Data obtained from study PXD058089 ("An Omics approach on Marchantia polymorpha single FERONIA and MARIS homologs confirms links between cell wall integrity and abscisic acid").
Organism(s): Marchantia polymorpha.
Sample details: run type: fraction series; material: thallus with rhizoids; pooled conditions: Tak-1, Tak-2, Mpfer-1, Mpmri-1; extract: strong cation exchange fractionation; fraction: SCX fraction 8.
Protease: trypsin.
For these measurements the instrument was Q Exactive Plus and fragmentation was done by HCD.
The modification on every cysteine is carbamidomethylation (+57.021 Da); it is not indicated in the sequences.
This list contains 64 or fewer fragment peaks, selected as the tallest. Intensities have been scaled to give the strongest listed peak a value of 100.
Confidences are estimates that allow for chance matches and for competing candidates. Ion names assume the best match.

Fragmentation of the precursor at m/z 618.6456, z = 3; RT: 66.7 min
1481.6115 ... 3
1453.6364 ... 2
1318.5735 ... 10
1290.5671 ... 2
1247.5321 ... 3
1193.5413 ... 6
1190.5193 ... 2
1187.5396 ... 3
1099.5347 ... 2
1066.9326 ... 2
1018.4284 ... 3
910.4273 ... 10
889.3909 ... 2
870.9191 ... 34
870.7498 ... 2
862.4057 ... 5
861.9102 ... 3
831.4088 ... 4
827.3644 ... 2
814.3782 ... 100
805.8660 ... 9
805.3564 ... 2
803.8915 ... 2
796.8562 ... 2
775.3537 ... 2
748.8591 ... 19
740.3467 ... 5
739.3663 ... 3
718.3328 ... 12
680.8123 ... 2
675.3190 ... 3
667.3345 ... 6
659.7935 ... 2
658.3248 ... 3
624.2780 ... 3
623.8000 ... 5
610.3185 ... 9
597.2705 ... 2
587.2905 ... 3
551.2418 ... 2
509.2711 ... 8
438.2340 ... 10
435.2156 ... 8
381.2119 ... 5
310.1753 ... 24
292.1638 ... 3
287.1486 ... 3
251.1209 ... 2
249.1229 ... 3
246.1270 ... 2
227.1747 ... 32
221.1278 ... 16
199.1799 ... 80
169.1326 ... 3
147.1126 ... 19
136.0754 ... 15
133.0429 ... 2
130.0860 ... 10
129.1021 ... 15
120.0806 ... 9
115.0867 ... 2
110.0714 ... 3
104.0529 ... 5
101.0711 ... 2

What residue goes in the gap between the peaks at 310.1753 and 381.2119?
Gap of 71.0366 observed, consistent with residue mass 71.0371 for alanine (A).

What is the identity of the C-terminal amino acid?
Lysine (K).

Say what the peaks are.
147.1126 is y1 +K, 310.1753 is y2 +Y, 381.2119 is y3 +A, 438.2340 is y4 +G, 509.2711 is y5 +A, 610.3185 is y6 +T, 739.3663 is y7 +E, 910.4273 is y9 +GN, 1193.5413 is y12 +PAD, 597.2705 is y12^2, 675.3190 is y13^2 +R, 748.8591 is y14^2 +F, 814.3782 is y15^2 +M, 870.9191 is y16^2 +L, 227.1747 is b2 +IL, 129.1021 is y1-H2O, 130.0860 is y1-NH3, 292.1638 is y2-H2O, 740.3467 is y14-NH3^2, 805.8660 is y15-NH3^2, 861.9102 is y16-H2O^2, 862.4057 is y16-NH3^2, 199.1799 is a2, 435.2156 is MFR internal, 104.0529 is imm(M), 120.0806 is imm(F), 136.0754 is imm(Y)

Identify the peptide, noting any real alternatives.
  ILMFRPADGNETAGAYK	99%

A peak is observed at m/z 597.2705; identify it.
You are looking at y12^2 at m/z 597.2705, which corresponds to the last 12 residues (PADGNETAGAYK), charge 2+.

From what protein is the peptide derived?
transketolase (AXG93_3340s1130, A0A176VV86), residues 702 to 718.